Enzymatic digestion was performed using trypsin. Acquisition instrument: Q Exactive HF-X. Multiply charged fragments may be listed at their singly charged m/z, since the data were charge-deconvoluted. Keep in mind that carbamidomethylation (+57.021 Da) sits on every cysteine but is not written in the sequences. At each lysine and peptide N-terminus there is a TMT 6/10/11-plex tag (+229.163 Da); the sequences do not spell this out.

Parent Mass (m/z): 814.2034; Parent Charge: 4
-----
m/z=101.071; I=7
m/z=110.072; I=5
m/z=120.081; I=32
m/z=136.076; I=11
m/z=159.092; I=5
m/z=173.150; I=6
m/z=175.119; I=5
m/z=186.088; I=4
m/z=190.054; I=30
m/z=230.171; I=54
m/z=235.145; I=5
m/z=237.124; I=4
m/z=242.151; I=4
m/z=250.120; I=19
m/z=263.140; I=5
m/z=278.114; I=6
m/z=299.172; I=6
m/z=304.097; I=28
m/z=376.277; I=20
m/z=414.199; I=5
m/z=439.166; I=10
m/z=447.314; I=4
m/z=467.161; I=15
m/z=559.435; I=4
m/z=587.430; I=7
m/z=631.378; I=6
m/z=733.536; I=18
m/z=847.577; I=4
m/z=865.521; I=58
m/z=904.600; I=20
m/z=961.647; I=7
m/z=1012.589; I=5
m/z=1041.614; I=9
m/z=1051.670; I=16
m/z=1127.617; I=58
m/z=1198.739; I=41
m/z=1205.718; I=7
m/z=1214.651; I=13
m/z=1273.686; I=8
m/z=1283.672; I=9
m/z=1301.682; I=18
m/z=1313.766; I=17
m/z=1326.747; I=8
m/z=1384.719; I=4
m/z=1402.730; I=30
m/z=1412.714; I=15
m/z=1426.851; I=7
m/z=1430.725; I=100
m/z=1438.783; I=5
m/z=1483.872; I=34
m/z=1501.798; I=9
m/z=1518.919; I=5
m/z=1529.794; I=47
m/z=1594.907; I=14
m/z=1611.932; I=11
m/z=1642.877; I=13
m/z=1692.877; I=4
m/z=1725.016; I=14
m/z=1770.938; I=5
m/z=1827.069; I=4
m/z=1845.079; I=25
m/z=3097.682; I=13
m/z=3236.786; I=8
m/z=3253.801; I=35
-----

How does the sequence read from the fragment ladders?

Neutral precursor mass: 3252.784 Da, from m/z 814.2034 at charge 4+.

Series: y; read from: C-terminus; start: water plus a proton (19.018):
y1 376.277: +357.259 = K(+229.16)
y2 733.536: +357.259 = K(+229.16)
y3 847.577: +114.041 = N
y4 904.600: +57.023 = G
y5 1051.670: +147.070 = F
y6 1198.739: +147.069 = F
y7 1313.766: +115.027 = D
y8 1426.851: +113.085 = L/I
y9 1483.872: +57.021 = G
y10 1611.932: +128.060 = Q
y11 1725.016: +113.084 = L/I
Subtract the last y ion from the whole peptide (MH+): 1528.78 = an unassigned stretch

b series from the N-terminal end, starting value H+ (1.007):
b1 587.430: +586.423 = K(+229.16) with the terminal +229.16
b3 865.521: +278.091 = possibly D + Y, or F + M, or M + M(+15.99)
b4 1012.589: +147.068 = F
b5 1127.617: +115.028 = D
b6 1214.651: +87.034 = S
b7 1301.682: +87.031 = S
b8 1430.725: +129.043 = E
b9 1529.794: +99.069 = V
b10 1642.877: +113.083 = L/I
b11 1770.938: +128.061 = Q

From these steps alone: K[278.091 Da]FDSSEVLQGLDFFGNKK. Each L may be isoleucine.

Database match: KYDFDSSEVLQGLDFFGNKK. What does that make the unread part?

278.091 Da is YD, whose residues add up to 278.090.
The peptide's calculated mass is 3252.784 Da.

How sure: confident
Annotated peaks:
- y1, 376.277
- y2, 733.536
- y3, 847.577
- y4, 904.600
- y5, 1051.670
- y6, 1198.739
- y7, 1313.766
- y8, 1426.851
- y9, 1483.872
- y10, 1611.932
- y11, 1725.016
- b1, 587.430
- b3, 865.521
- b4, 1012.589
- b5, 1127.617
- b6, 1214.651
- b7, 1301.682
- b8, 1430.725
- b9, 1529.794
- b10, 1642.877
- b11, 1770.938
- y10-NH3, 1594.907
- b7-H2O, 1283.672
- b8-H2O, 1412.714
- a1, 559.435
- a7, 1273.686
- a8, 1402.730
- a9, 1501.798
- precursor, 3253.801
- int(QG), 186.088
- int(LQ), 242.151
- int(LQG), 299.172
- int(QGLD), 414.199
- Imm-Q, 101.071
- Imm-F, 120.081
- Imm-Y, 136.076
- intact tag, 230.171